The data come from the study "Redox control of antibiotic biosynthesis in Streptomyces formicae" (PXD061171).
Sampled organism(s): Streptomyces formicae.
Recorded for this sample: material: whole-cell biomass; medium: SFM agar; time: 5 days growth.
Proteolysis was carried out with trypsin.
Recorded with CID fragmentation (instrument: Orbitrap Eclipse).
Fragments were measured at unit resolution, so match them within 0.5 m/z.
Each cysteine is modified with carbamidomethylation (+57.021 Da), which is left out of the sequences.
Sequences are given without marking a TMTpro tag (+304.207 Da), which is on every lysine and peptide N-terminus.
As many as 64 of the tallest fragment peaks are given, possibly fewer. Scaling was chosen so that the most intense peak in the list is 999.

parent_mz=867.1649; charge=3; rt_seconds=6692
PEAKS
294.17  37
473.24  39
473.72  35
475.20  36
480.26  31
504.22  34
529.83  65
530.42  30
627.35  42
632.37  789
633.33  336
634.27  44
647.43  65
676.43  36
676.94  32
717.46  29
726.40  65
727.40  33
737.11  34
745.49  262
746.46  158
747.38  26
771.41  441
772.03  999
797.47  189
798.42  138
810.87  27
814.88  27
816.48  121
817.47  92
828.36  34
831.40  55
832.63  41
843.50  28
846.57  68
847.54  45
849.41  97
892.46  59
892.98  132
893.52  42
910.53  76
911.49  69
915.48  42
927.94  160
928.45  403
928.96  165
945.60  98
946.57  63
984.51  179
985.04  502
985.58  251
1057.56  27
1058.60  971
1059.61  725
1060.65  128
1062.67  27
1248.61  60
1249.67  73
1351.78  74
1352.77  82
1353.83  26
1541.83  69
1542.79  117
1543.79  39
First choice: LLADEVLPPVGEFVALPGFGVR
Confidence in the match: 90%
Modified residues: only the fixed ones | Theoretical neutral mass: 2598.4746 Da | Share of listed intensity explained: 58% | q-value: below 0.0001 | Organism: Streptomyces formicae | Precursor neutral mass: 2598.473 Da | Residues the ladder does not order: L1-D4, P8-V10, G11-E12, P17-R22
Peak annotations:
- 1058.60: b7
- 632.37: y6
- 1059.61: b7 iso1
- 985.04: b16^2+
- 771.41: y15^2+
- 928.45: b15^2+
- 633.33: y6 iso1
- 745.49: y7
- 746.46: y7 iso1
- 892.98: b14^2+
- 816.48: y8
- 945.60: b6
- 1351.78: b10
- 1541.83: y15
- 846.57: b5
- 946.57: b6 iso1
- 1248.61: y12
- 847.54: b5 iso1
- 915.48: y9
- 717.46: b4
- 1062.67: y10